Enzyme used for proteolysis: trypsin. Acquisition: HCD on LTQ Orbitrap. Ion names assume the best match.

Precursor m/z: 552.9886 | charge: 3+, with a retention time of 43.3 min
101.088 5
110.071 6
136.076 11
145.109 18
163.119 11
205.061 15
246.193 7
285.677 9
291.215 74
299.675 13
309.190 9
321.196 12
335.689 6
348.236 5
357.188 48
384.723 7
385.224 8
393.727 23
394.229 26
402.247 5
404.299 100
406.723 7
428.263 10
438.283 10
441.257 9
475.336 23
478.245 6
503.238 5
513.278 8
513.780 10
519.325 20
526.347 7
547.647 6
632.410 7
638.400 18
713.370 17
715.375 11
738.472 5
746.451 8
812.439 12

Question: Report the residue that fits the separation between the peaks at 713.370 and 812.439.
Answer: It works out to 99.069, which fits valine (V) (residue mass 99.068).

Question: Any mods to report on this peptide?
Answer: Yes. The peptide carries the following: an iTRAQ 4-plex tag on the N-terminus and an iTRAQ 4-plex tag on K12.

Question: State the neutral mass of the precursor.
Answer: 1655.944 Da. Working: subtract the proton mass 1.00728 from the m/z, then multiply by 3.

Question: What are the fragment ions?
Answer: y1 (291.22) | y2 (404.30) | y3 (519.33) | y4 (632.41) | y5 (746.45) | b4^2 (299.68) | b5 (713.37) | b5^2 (357.19) | b6 (812.44) | b6^2 (406.72) | b8^2 (513.28) | whole tag (145.11)

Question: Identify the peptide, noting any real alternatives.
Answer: {"[+144.1021]-ARPEDVVNLDLK[+144.1021]": 0.99}